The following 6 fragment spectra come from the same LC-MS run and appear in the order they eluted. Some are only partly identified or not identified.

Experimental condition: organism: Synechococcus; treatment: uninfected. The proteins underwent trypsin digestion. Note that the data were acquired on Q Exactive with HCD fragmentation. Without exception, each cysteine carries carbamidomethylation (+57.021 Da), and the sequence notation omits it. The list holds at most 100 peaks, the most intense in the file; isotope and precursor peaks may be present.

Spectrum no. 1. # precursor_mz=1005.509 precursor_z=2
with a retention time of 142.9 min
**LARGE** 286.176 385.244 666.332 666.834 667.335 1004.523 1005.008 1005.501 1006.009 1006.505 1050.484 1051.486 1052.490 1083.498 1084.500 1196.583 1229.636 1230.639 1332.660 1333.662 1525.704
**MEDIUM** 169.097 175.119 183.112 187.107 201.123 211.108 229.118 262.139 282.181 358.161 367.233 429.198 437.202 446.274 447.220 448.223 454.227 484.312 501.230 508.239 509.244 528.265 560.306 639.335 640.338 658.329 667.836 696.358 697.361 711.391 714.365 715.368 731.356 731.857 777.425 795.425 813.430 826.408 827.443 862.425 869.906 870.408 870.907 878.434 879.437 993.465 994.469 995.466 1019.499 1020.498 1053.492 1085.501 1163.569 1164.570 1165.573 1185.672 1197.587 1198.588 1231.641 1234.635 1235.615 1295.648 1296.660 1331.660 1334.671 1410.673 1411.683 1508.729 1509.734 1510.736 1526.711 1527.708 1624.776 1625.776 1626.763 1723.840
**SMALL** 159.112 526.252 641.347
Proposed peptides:
#1 SVVVVDDVLPCDQHSALR via the M+1 peak (0.99)
Fragment ions: a2 at 159.112, b2-H2O at 169.097, y1 at 175.119, b2 at 187.107, b3 at 286.176, b4-H2O at 367.233, b4 at 385.244, internal-VVDD at 429.198, y4 at 446.274, b5 at 484.312, b7-H2O at 696.358, b7-H2O M+1 at 697.361, y6 at 711.391, b7 at 714.365, b7 M+1 at 715.368, b8-H2O at 795.425, b8 at 813.430, y7 at 826.408, y15++ at 862.425, precursor++ at 1005.008, precursor++ M+1 at 1005.501, precursor++ M+2 at 1006.009, precursor++ M+3 at 1006.505, y9 at 1083.498, y9 M+1 at 1084.500, y9 M+2 at 1085.501, y10 at 1196.583, y10 M+1 at 1197.587, y10 M+2 at 1198.588, y11 at 1295.648, y11 M+1 at 1296.660, y12 at 1410.673, y12 M+1 at 1411.683, y13 at 1525.704, y13 M+1 at 1526.711, y13 M+2 at 1527.708, y14 at 1624.776, y14 M+1 at 1625.776, y15 at 1723.840

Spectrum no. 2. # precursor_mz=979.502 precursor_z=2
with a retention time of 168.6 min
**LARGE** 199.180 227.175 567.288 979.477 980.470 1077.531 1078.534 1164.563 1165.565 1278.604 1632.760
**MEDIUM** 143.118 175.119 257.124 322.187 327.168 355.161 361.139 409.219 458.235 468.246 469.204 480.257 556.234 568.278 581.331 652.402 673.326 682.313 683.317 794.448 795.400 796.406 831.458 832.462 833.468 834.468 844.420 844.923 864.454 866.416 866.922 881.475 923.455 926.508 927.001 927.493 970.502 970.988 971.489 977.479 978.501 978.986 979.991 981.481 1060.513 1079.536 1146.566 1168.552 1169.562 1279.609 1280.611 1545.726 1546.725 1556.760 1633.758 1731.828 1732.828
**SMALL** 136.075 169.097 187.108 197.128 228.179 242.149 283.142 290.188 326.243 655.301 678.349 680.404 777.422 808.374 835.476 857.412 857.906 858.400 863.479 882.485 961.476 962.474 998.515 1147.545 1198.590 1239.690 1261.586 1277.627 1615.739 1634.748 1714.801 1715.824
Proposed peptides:
#1 LLVSN[-17.0265]GLNSPGQLDSASFR (0.70)
Fragment ions: internal-VS-H2O at 169.097, y1 at 175.119, internal-VS at 187.108, a2 at 199.180, b2 at 227.175, b2 M+1 at 228.179, internal-QL at 242.149, internal-PGQ at 283.142, y2 at 322.187, b3 at 326.243, internal-SN[-17.0265]GL at 355.161, y3 at 409.219, y4 at 480.257, y5 at 567.288, a7 at 652.402, b7 at 680.404, y6 at 682.313, y6 M+1 at 683.317, y7 at 795.400, y7 M+1 at 796.406, y16-NH3++ at 808.374, y17-H2O++ at 857.412, y17-H2O++ M+1 at 857.906, y17++ at 866.416, y17++ M+1 at 866.922, b9 at 881.475, b9 M+1 at 882.485, y8 at 923.455, y9-H2O at 962.474, precursor-H2O++ at 970.502, precursor-NH3++ at 970.988, precursor-NH3++ M+1 at 971.489, y10-NH3 at 1060.513, y10 at 1077.531, y10 M+1 at 1078.534, y10 M+2 at 1079.536, y11-NH3 at 1147.545, y11 at 1164.563, y11 M+1 at 1165.565, y12-NH3 at 1261.586, y12 at 1278.604, y12 M+1 at 1279.609, y12 M+2 at 1280.611, y15 at 1545.726, y15 M+1 at 1546.725, y16-NH3 at 1615.739, y16 at 1632.760, y16 M+1 at 1633.758, y16 M+2 at 1634.748, y17-NH3 at 1714.801, y17 at 1731.828, y17 M+1 at 1732.828

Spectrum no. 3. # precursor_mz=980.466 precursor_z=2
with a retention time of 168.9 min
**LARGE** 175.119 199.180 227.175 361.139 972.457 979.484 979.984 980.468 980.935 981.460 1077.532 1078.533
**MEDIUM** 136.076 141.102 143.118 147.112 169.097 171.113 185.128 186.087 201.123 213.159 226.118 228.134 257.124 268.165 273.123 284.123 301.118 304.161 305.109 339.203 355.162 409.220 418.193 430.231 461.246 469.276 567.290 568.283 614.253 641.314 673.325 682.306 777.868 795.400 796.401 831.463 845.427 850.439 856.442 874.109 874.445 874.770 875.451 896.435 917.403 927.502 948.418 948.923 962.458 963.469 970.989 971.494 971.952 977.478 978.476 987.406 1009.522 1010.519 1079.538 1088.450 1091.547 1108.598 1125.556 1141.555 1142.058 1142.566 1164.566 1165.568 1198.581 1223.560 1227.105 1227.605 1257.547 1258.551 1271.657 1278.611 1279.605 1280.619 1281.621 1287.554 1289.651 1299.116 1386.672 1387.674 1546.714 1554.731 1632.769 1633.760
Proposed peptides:
#1 GQALVQQMAAAEQQSIGDN via the M+1 peak (0.60)
Fragment ions: b2 at 186.087, b3 at 257.124, y3 at 305.109, y4 at 418.193, b5 at 469.276, b8 at 856.442, b12 at 1198.581

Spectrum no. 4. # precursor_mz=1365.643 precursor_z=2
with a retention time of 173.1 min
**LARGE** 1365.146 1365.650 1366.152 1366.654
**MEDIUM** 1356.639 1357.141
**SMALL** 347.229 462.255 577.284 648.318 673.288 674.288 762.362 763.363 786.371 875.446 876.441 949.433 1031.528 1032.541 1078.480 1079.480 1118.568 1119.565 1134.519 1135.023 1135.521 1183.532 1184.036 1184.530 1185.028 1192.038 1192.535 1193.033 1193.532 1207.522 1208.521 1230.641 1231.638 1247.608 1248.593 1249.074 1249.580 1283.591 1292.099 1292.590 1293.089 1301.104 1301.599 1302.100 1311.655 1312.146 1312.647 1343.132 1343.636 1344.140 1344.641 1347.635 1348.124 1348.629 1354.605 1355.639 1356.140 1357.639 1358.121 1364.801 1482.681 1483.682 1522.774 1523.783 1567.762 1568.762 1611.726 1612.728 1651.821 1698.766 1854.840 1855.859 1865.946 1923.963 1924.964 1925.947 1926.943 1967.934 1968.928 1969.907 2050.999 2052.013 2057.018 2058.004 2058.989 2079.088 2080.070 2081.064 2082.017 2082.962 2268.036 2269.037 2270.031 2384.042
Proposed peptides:
#1 TREGNDLYEEFKESGVINADDLSK via the M+1 peak (0.99)
Fragment ions: y3 at 347.229, y4 at 462.255, y5 at 577.284, y6 at 648.318, b6 at 673.288, b6 M+1 at 674.288, y7 at 762.362, y7 M+1 at 763.363, b7 at 786.371, y8 at 875.446, b8 at 949.433, y10 at 1031.528, b9 at 1078.480, b9 M+1 at 1079.480, y11 at 1118.568, y11 M+1 at 1119.565, b20++ at 1134.519, b20++ M+1 at 1135.023, b20++ M+2 at 1135.521, b21-NH3++ at 1183.532, b21-NH3++ M+1 at 1184.036, b21-NH3++ M+2 at 1184.530, b21-NH3++ M+3 at 1185.028, b21++ at 1192.038, b21++ M+1 at 1192.535, b21++ M+2 at 1193.033, b21++ M+3 at 1193.532, b10 at 1207.522, b10 M+1 at 1208.521, y12 at 1247.608, b22++ at 1248.593, b23-NH3++ at 1283.591, b23++ at 1292.099, b23++ M+1 at 1292.590, b23++ M+2 at 1293.089, b11 at 1354.605, precursor-H2O++ at 1356.140, precursor-NH3++ at 1356.639, precursor-NH3++ M+1 at 1357.141, precursor-NH3++ M+2 at 1357.639, precursor++ at 1365.146, precursor++ M+1 at 1365.650, precursor++ M+2 at 1366.152, precursor++ M+3 at 1366.654, b12 at 1482.681, b12 M+1 at 1483.682, y14 at 1522.774, y14 M+1 at 1523.783, b13 at 1611.726, b13 M+1 at 1612.728, y15 at 1651.821, b14 at 1698.766, b16 at 1854.840, b16 M+1 at 1855.859, b17 at 1967.934, b17 M+1 at 1968.928, y18 at 2057.018, y18 M+1 at 2058.004, b20 at 2268.036, b20 M+1 at 2269.037, b20 M+2 at 2270.031

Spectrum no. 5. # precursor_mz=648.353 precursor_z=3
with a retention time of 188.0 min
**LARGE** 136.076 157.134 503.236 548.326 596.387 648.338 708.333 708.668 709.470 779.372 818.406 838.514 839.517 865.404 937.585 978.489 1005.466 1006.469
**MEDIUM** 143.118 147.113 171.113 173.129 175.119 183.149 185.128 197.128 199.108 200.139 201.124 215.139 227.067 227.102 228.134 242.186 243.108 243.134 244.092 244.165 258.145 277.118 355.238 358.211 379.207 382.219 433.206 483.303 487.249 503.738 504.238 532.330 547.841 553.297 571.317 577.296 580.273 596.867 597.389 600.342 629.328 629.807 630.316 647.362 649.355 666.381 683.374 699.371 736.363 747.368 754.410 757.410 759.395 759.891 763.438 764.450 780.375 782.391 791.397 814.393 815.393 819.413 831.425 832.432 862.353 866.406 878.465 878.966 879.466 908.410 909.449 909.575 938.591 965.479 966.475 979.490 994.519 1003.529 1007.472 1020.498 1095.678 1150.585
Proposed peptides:
#1 RAAALLLEVPEMASSVER via the M+1 peak (0.98)
Fragment ions: y1 at 175.119, b7++ at 355.238, b5 at 483.303, y9++ at 503.236, y9++ M+1 at 503.738, y9++ M+2 at 504.238, y5 at 577.296, b6 at 596.387, b6 M+1 at 597.389, y6-H2O at 630.316, b13++ at 683.374, b7 at 709.470, y7 at 779.372, y7 M+1 at 780.375, b8 at 838.514, b8 M+1 at 839.517, y8 at 908.410, b9 at 937.585, b9 M+1 at 938.591, y9 at 1005.466, y9 M+1 at 1006.469, y9 M+2 at 1007.472

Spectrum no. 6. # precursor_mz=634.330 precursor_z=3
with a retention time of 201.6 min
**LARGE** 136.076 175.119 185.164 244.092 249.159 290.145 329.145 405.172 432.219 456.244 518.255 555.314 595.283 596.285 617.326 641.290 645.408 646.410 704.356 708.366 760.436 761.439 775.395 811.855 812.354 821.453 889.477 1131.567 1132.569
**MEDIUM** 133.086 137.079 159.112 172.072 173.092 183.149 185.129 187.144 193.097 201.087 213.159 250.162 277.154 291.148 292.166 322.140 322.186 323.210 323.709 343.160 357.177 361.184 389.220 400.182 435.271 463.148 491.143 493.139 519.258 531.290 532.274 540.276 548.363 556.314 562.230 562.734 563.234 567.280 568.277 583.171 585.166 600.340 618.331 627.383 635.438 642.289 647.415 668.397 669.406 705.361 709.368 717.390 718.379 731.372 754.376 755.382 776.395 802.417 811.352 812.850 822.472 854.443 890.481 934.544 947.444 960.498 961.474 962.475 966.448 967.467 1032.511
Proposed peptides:
#1 AEQAPAPTAELLLYAADR via the M+1 peak (0.99)
Fragment ions: imm. Y at 136.076, imm. Y M+1 at 137.079, a2 at 173.092, y1 at 175.119, b2 at 201.087, y2 at 290.145, y2 M+1 at 291.148, b3 at 329.145, y3 at 361.184, b4 at 400.182, y4 at 432.219, internal-PAPTAE at 567.280, y5 at 595.283, y5 M+1 at 596.285, y6 at 708.366, y6 M+1 at 709.368, y7 at 821.453, b10 at 966.448